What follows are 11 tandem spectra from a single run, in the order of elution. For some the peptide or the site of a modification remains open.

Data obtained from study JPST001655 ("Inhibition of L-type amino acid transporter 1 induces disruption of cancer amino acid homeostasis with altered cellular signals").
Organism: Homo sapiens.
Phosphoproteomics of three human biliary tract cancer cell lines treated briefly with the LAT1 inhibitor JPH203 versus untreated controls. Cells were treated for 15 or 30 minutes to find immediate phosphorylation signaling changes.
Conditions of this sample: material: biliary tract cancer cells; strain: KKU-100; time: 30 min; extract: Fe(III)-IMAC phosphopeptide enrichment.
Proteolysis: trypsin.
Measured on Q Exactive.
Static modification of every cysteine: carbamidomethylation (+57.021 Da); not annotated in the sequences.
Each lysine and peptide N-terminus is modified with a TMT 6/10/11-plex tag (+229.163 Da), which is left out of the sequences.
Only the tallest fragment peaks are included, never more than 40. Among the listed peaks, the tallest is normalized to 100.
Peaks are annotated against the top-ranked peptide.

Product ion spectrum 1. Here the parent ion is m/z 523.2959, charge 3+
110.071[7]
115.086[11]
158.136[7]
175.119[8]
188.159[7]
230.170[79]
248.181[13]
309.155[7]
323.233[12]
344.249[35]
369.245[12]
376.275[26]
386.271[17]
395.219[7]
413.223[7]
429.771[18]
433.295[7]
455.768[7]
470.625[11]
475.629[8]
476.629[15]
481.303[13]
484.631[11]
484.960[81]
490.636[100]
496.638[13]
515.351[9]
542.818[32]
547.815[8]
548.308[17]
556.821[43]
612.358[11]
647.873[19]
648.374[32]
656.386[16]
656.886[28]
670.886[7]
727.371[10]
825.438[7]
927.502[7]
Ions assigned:
- precursor-H3PO4+++, 490.636
- intact tag, 230.170
- y8-H3PO4++, 542.818
- y1, 376.275
- y6-H3PO4++, 429.771
- b1, 386.271
- y3++, 323.233
- b3, 612.358
- y2-NH3, 515.351
- b8-H3PO4++, 547.815
- b6-H3PO4, 825.438
- b6-H3PO4++, 413.223
Rank 1: RPESGS[Phospho]IRK
Match probability: 0.55
Runners-up: RPES[Phospho]GSIRK - 0.40
The peaks do not settle the modification site.
Species: Homo sapiens

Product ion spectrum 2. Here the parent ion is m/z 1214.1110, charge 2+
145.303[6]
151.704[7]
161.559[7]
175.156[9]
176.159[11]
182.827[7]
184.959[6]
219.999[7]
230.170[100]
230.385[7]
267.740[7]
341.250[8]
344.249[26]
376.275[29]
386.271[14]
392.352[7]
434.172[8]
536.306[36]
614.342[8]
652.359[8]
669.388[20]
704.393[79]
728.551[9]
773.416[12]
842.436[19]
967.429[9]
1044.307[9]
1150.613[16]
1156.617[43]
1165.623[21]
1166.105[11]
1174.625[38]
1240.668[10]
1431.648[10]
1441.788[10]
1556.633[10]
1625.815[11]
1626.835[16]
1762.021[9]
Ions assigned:
- intact tag, 230.170
- y4, 704.393
- y2, 536.306
- y1, 376.275
- b4, 669.388
- b1, 386.271
- y5-H3PO4, 773.416
- b10, 1240.668
- b4-NH3, 652.359
Rank 1: RGPEVTSQGVQTSS[Phospho]PACK
Match probability: 0.80

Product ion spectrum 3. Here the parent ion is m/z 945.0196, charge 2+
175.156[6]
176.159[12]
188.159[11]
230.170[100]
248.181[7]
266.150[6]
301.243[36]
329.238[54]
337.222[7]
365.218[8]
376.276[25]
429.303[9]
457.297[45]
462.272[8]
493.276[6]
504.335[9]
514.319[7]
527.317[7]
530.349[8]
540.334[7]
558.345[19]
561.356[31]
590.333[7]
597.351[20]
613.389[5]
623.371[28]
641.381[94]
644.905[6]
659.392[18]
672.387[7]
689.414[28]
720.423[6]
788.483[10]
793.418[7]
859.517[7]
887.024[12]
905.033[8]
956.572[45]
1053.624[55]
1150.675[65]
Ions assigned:
- intact tag, 230.170
- b4-H3PO4, 641.381
- y9, 1150.675
- y8, 1053.624
- b1, 329.238
- b2, 457.297
- y7, 956.572
- a1, 301.243
- y3, 561.356
- y4, 689.414
- y1, 376.276
- b3, 558.345
- y5, 788.483
- a2, 429.303
- y2, 504.335
- internal PPPAV, 462.272
- internal PPAV, 365.218
- a3, 530.349
- y4-NH3, 672.387
- y6, 859.517
- b3-H2O, 540.334
- y8++, 527.317
- internal PPPAVQ, 590.333
- internal PPA, 266.150
- internal PPAVQ, 493.276
Rank 1: VQTT[Phospho]PPPAVQGQK
Match probability: 0.99
Bonds covered: 12 of 12
Species: Homo sapiens
Residues the ladder does not order: none

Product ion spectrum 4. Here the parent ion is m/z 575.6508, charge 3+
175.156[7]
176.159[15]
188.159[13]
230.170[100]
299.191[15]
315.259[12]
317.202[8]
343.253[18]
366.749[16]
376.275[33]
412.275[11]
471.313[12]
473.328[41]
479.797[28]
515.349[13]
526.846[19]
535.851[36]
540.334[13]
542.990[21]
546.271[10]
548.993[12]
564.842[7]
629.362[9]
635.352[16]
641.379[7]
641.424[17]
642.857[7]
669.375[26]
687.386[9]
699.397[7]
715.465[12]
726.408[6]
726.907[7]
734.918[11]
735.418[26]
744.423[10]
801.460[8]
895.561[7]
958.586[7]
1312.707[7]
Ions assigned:
- intact tag, 230.170
- y1, 376.275
- y6++, 479.797
- b4-H3PO4, 669.375
- precursor-H3PO4+++, 542.990
- b1, 343.253
- y4++, 366.749
- y2-NH3, 515.349
- b3-H3PO4, 540.334
- a1, 315.259
- y4-NH3, 715.465
- b2, 471.313
- y6, 958.586
- y9-H3PO4++, 642.857
Rank 1: LQS[Phospho]EPESIRK
Match probability: 0.98
Bonds covered: 5 of 9
Species: Homo sapiens
Residues the ladder does not order: S3-E4, P5-E6, S7-R9

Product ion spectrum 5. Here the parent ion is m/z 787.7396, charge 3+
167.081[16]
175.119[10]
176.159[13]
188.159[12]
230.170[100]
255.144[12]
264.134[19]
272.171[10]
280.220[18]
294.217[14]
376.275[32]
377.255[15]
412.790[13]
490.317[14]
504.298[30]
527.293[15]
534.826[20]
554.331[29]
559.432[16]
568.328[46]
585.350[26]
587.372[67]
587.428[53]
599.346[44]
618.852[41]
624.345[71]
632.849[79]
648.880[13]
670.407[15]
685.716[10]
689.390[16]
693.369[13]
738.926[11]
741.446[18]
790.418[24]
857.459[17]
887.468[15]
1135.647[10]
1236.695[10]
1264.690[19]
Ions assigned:
- intact tag, 230.170
- y3, 587.372
- b1, 587.428
- b7-H3PO4++, 599.346
- y1, 376.275
- b6-H3PO4++, 534.826
- y5-H3PO4, 741.446
- a1, 559.432
- y4-H3PO4, 670.407
- b3-H3PO4++, 377.255
- b12-H3PO4++, 887.468
- y2, 490.317
- b1++, 294.217
- b8-H3PO4++, 648.880
Rank 1: KPS[Phospho]VSEEVQAT[Phospho]PNK
Match probability: 0.90
Runners-up: KPSVS[Phospho]EEVQAT[Phospho]PNK - 0.10
The peaks do not settle the modification site.
Bonds covered: 4 of 13
Species: Homo sapiens
Residues the ladder does not order: P2-T11

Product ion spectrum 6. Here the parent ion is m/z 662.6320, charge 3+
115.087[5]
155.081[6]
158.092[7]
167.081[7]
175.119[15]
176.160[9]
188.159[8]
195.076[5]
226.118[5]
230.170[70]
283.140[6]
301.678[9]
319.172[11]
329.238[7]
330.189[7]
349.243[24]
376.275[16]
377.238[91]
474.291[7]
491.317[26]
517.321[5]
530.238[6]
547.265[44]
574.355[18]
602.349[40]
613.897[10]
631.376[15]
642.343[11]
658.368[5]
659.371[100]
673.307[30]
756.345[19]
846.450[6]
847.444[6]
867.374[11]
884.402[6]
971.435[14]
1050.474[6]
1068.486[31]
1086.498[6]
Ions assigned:
- b4, 659.371
- b1, 377.238
- intact tag, 230.170
- y5, 547.265
- b3, 602.349
- y7-H3PO4, 673.307
- a1, 349.243
- y15-H3PO4++, 756.345
- a3, 574.355
- a4, 631.376
- y1, 175.119
- y3, 319.172
- b4-NH3, 642.343
- b2, 474.291
- y1-NH3, 158.092
- internal PQG, 283.140
- internal GP, 155.081
- y5-NH3, 530.238
- internal PQ, 226.118
Rank 1: FPQGPPSQM[Oxidation]GS[Phospho]PMGSR
Match probability: 0.98
Bonds covered: 7 of 15
Species: Homo sapiens
Residues the ladder does not order: P5-S11, P12-M13, G14-S15

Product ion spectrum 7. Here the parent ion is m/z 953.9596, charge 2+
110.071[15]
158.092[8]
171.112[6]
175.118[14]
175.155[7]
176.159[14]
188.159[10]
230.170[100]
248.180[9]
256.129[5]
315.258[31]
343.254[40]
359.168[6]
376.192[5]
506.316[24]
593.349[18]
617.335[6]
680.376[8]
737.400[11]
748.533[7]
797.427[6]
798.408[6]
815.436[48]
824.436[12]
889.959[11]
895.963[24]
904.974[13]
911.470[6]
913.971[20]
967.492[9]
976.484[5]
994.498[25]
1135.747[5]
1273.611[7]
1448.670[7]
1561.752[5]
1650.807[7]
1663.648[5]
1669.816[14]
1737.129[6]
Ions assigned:
- intact tag, 230.170
- y9, 815.436
- b1, 343.254
- a1, 315.258
- b8-H3PO4, 994.498
- b2, 506.316
- b3, 593.349
- y1, 175.118
- precursor-H3PO4++, 904.974
- b6, 824.436
- b5, 737.400
- b4, 680.376
- y1-NH3, 158.092
- internal GL, 171.112
- y7, 617.335
- y9-NH3, 798.408
- y4-NH3, 359.168
- y9-H2O, 797.427
- b7, 911.470
- internal PTG, 256.129
- y4, 376.192
Rank 1: LYSSGSST[Phospho]PTGLAGGSR
Match probability: 0.95
Bonds covered: 11 of 16
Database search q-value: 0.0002
Species: Homo sapiens
Residues the ladder does not order: P9-T10, G11-A13, G14-S16

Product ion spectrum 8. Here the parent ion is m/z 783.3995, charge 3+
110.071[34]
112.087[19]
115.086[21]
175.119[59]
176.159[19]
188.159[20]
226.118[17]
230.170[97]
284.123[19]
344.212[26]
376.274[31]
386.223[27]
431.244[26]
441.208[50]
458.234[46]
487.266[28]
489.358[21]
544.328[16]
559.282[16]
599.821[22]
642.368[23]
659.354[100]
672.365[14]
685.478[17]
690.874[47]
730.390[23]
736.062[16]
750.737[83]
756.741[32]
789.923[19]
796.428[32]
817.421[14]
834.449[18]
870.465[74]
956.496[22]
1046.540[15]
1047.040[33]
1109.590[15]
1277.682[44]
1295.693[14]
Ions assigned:
- b4, 659.354
- intact tag, 230.170
- precursor-H3PO4+++, 750.737
- y8, 870.465
- y1, 175.119
- y4-NH3, 441.208
- b12-H3PO4++, 690.874
- y4, 458.234
- y13-H3PO4, 1277.682
- y16-H3PO4++, 796.428
- b7++, 487.266
- b2, 431.244
- b1, 344.212
- b5, 730.390
- b10++, 599.821
- b7-NH3, 956.496
- imm R-NH3, 112.087
- internal PGE, 284.123
- b14-H3PO4++, 789.923
- internal PAG, 226.118
- y5, 559.282
- b3, 544.328
- y11-H3PO4, 1109.590
- y6, 672.365
- b6, 817.421
Rank 1: NSLDASRPAGLS[Phospho]PTLTPGER
Match probability: 0.99
Bonds covered: 13 of 19
Species: Homo sapiens
Residues the ladder does not order: P8-G10, L11-S12, P13-T14, P17-E19

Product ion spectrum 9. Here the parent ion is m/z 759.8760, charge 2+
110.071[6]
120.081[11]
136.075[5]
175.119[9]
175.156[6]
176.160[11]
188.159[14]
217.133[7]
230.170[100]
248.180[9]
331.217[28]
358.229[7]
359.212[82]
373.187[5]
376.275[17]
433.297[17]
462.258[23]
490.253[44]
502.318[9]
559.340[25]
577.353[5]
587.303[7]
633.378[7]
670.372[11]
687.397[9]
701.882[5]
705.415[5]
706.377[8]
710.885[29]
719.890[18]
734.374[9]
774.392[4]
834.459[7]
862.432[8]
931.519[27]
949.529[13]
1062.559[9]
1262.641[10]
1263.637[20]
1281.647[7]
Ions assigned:
- intact tag, 230.170
- b1, 359.212
- b2, 490.253
- precursor-H3PO4++, 710.885
- a1, 331.217
- y7-H3PO4, 931.519
- y4-H3PO4, 559.340
- a2, 462.258
- y2, 433.297
- y1, 376.275
- imm F, 120.081
- y3-H3PO4, 502.318
- b4, 734.374
- y5-H3PO4, 687.397
- y8-H3PO4, 1062.559
- a4, 706.377
- b5, 862.432
- y6-H3PO4, 834.459
- b3, 587.303
- internal PFQ, 373.187
Rank 1: EMPFQGS[Phospho]GK
Match probability: 0.99
Bonds covered: 7 of 8
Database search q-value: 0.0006
Species: Homo sapiens
Residues the ladder does not order: G6-S7

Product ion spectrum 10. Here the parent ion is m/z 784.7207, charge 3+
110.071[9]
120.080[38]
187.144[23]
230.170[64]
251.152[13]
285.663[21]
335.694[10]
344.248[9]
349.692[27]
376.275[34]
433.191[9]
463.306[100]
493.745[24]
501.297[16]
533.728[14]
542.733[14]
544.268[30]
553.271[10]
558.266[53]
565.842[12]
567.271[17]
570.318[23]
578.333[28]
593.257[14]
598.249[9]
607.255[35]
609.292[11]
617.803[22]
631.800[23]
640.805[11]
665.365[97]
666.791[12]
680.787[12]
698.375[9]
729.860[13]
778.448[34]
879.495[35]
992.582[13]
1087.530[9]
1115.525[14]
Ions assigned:
- y2, 463.306
- y4, 665.365
- intact tag, 230.170
- b8-H3PO4++, 558.266
- imm F, 120.080
- b8++, 607.255
- y6, 879.495
- y1, 376.275
- y5, 778.448
- y3, 578.333
- b4-H3PO4++, 349.692
- b7-H3PO4++, 493.745
- b9-H3PO4++, 631.800
- b3-H3PO4++, 285.663
- b2, 501.297
- b8-H3PO4, 1115.525
- b7-H2O++, 533.728
- b7++, 542.733
- b2++, 251.152
- y7, 992.582
- b9++, 680.787
- b4-H3PO4, 698.375
- b8-H2O++, 598.249
- b5-H2O++, 433.191
Rank 1: RDS[Phospho]QSSNEFLTISDSK
Match probability: 0.98
Bonds covered: 10 of 15
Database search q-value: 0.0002
Species: Homo sapiens
Residues the ladder does not order: R1-D2, S3-N7

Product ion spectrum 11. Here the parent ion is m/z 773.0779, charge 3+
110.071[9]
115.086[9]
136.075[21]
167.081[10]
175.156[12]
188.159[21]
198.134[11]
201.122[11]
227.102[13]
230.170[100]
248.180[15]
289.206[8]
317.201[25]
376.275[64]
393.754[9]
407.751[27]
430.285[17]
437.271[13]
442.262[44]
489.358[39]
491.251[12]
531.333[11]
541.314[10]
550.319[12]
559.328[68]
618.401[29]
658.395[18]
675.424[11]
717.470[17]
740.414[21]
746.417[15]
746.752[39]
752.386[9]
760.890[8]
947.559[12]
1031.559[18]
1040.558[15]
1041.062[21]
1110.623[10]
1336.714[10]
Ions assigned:
- intact tag, 230.170
- b3, 559.328
- y1, 376.275
- b6-H3PO4++, 442.262
- y2, 489.358
- y3, 618.401
- b5++, 407.751
- b1, 317.201
- imm Y, 136.075
- precursor-H3PO4+++, 740.414
- b4, 658.395
- y4, 717.470
- b2, 430.285
- internal PE, 227.102
- b6++, 491.251
- y6, 947.559
- a3, 531.333
- b3-H2O, 541.314
- y7, 1110.623
- y9, 1336.714
- a1, 289.206
Rank 1: SLEVRS[Phospho]PEYTEVELK
Match probability: 0.99
Bonds covered: 12 of 14
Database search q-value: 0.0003
Species: Homo sapiens
Residues the ladder does not order: P7-E8, T10-E11